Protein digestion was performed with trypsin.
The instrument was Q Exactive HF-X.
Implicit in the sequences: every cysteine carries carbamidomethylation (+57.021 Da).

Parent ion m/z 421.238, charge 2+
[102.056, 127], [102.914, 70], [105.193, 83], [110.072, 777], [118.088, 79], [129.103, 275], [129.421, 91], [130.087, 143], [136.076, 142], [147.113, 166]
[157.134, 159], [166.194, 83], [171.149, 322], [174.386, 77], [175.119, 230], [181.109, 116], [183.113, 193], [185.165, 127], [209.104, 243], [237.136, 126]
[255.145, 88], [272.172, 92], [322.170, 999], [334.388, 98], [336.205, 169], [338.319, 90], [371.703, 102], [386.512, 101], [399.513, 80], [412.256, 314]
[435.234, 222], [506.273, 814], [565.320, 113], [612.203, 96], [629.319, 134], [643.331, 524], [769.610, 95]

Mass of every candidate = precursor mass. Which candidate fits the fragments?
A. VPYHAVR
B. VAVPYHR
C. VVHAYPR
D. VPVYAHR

C
Counting the matched b and y ions gives 2 for A, 2 for B, 8 for C and 2 for D.

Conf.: firm
Ions assigned: 110.07 (imm(H)) | 136.08 (imm(Y)) | 171.15 (a(2)) | 175.12 (y(1)) | 181.11 (internal-HA-CO) | 209.10 (internal-HA) | 237.14 (internal-VH) | 255.15 (y(2)-NH3) | 272.17 (y(2)) | 322.17 (y(5)^2+) | 336.21 (b(3)) | 371.70 (y(6)^2+) | 435.23 (y(3)) | 506.27 (y(4)) | 643.33 (y(5))